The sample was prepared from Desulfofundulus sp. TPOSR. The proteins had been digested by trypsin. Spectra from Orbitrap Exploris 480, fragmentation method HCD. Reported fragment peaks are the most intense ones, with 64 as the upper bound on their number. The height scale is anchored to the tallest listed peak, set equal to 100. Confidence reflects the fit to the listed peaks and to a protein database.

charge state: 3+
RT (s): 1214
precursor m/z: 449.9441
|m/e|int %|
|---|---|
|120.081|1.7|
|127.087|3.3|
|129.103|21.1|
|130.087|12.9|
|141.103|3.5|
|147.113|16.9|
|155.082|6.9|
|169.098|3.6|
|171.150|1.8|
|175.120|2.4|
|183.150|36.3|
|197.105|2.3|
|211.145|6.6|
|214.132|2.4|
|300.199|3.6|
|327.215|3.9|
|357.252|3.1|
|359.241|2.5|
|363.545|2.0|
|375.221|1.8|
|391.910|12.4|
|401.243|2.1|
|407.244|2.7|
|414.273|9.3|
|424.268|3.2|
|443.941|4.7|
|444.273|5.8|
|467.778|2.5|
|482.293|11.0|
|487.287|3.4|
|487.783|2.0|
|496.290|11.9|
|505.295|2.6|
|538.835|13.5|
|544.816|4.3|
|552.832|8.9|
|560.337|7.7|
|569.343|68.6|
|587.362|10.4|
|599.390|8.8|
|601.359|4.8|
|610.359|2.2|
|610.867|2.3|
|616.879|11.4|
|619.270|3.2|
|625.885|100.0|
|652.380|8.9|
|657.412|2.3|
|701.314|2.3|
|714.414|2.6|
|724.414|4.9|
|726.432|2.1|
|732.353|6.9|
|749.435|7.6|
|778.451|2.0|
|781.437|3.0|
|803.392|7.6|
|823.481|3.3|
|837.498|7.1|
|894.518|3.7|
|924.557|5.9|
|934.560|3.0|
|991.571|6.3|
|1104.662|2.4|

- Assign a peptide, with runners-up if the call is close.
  {"PLGRPLDGKGPIK": 0.99}

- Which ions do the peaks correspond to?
  m/z 147.113: y1
m/z 357.252: y3
m/z 414.273: y4
m/z 599.390: y6
m/z 300.199: y6++
m/z 714.414: y7
m/z 924.557: y9
m/z 569.343: y11++
m/z 625.885: y12++
m/z 211.145: b2
m/z 424.268: b4
m/z 749.435: b7
m/z 375.221: b7++
m/z 467.778: b9++
m/z 991.571: b10
m/z 496.290: b10++
m/z 544.816: b11++
m/z 601.359: b12++
m/z 129.103: y1-H2O
m/z 130.087: y1-NH3
m/z 560.337: y11-H2O++
m/z 616.879: y12-H2O++
m/z 407.244: b4-NH3
m/z 487.287: b10-H2O++
m/z 183.150: a2
m/z 443.941: prec-H2O+++
m/z 127.087: internal GP-CO
m/z 155.082: internal GP
m/z 214.132: internal GR
m/z 327.215: internal LGR
m/z 444.273: prec-H2O+++ isotope

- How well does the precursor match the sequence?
  By calculation the m/z is 449.9417, which means an error of +5.2 ppm.

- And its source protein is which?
  ATP synthase subunit alpha (atpA, A0A1M6HP06, Desulfofundulus thermosubterraneus), residues 114 to 126.